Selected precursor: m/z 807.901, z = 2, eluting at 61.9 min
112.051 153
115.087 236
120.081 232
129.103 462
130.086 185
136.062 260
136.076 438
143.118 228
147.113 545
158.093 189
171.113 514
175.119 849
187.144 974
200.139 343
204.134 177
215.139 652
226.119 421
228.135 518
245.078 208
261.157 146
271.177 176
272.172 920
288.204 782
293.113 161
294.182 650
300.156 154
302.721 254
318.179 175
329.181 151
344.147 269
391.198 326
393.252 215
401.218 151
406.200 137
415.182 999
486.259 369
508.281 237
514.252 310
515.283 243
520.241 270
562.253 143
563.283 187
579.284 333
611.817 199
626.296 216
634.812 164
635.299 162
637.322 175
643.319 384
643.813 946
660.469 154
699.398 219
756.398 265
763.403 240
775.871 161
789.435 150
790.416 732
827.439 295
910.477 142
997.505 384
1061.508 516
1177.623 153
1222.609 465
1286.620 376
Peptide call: TINPQSM[+15.9949]ALNQEPR [secure, 99%]
Intensity explained: 36%
Backbone bonds with an ion: 9 of 13
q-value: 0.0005
Neutral mass: 1613.787 Da
Order taken from the database: T1-I2, P4-Q5, S6-M7, N10-Q11
Identified fragments: y1 175.119, y2 272.172, y3 401.218, y5 643.319, y6 756.398, y7 827.439, y9 1061.508, y11 1286.620, y11^2+ 643.813, b2 215.139, b3 329.181, y1-17 158.093, y5-17 626.296, y8-64 910.477, y9-64 997.505, y11-64^2+ 611.817, y11-18^2+ 634.812, y11-17^2+ 635.299, a2 187.144

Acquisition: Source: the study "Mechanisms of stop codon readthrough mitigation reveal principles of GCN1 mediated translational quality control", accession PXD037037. The study's record names Caenorhabditis elegans and Homo sapiens. The protease here was trypsin. Which instrument and fragmentation? Q Exactive HF and HCD.